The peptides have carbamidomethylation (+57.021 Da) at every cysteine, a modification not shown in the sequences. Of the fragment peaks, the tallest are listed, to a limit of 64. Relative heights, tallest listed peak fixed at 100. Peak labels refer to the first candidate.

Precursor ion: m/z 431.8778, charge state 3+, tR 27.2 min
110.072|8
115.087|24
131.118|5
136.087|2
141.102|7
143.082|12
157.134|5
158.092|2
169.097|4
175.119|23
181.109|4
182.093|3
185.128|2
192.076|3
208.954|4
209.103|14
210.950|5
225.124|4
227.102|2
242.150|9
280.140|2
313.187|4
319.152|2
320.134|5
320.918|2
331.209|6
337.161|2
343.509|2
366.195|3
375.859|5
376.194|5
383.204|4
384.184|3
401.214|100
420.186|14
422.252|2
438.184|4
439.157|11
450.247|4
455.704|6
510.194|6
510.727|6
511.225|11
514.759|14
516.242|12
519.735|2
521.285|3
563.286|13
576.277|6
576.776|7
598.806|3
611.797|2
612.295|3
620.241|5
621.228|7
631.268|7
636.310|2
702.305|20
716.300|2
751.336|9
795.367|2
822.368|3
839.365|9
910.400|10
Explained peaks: 110.072 [imm. H]; 115.087 [a2]; 143.082 [b2]; 157.134 [int. AL-CO]; 158.092 [y1-NH3]; 175.119 [y1]; 181.109 [int. AH-CO]; 185.128 [int. AL]; 209.103 [int. AH]; 227.102 [int. PE]; 242.150 [int. LQ]; 280.140 [int. AHA]; 313.187 [int. ALQ]; 337.161 [int. QAH]; 383.204 [y3-H2O]; 384.184 [y3-NH3]; 401.214 [y3]; 420.186 [y7 2+]; 439.157 [int. HADD]; 450.247 [int. LQAH]; 455.704 [y8 2+]; 510.727 [y9-H2O 2+]; 511.225 [y9-NH3 2+]; 516.242 [y4]; 519.735 [y9 2+]; 576.277 [y10 2+]; 576.776 [y10 2+ isotope]; 611.797 [y11 2+]; 612.295 [y11 2+ isotope]; 631.268 [y5]; 702.305 [y6]; 839.365 [y7]; 910.400 [y8]
Interpretation: AALQAHADDPER
Confidence in the match: 99%
Mods: none
Elemental formula: C53H84N18O20
Cleavages seen: 10 of 11
Protein: Deoxyhypusine hydroxylase (DOHH, Q9BU89)
Location: 256-267
Species: Homo sapiens
Precursor neutral mass: 1292.612 Da
Stretches of unproven order: P10-E11

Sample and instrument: The biological material was derived from Homo sapiens. The fragments were produced by HCD.